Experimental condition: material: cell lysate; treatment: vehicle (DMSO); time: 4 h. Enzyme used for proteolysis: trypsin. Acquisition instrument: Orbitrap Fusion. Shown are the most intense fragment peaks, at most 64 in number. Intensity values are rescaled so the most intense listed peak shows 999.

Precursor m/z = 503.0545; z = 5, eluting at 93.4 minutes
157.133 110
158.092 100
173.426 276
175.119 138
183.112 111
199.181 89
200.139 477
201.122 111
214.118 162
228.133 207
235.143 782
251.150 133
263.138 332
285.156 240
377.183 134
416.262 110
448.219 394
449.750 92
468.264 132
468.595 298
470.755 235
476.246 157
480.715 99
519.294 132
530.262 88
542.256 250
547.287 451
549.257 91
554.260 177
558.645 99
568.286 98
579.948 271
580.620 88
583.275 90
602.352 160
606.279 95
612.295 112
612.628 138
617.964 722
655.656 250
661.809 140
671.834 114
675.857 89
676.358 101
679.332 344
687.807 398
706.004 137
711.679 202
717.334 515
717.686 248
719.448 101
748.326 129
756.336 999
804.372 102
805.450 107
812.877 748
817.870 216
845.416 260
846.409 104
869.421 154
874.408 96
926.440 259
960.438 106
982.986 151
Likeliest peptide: VYVNALNIIHYNHDKYSYER [0.99]
Modifications: none; Monoisotopic mass: 2510.2343 Da; Precursor mass error: +0.7 ppm; Cleavages seen: 14 of 19; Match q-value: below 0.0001; Observed mass: 2510.236 Da; Order taken from the database: V1-Y2, V3-N4, K15-Y16, S17-E19
Labelled peaks:
| m/z | ion |
|---|---|
| 175.119 | y1 |
| 554.260 | y4 |
| 845.416 | y6 |
| 960.438 | y7 |
| 549.257 | y8++ |
| 606.279 | y9++ |
| 687.807 | y10++ |
| 756.336 | y11++ |
| 812.877 | y12++ |
| 542.256 | y12+++ |
| 869.421 | y13++ |
| 579.948 | y13+++ |
| 926.440 | y14++ |
| 617.964 | y14+++ |
| 982.986 | y15++ |
| 655.656 | y15+++ |
| 679.332 | y16+++ |
| 263.138 | b2 |
| 476.246 | b4 |
| 547.287 | b5 |
| 158.092 | y1-NH3 |
| 804.372 | y12-NH3++ |
| 530.262 | b5-NH3 |
| 235.143 | a2 |
| 519.294 | a5 |
| 200.139 | int LN-CO |
| 214.118 | int VN |
| 228.133 | int LN |
| 251.150 | int IH |
| 285.156 | int VNA |
| 377.183 | int YVN |
| 448.219 | int YVNA |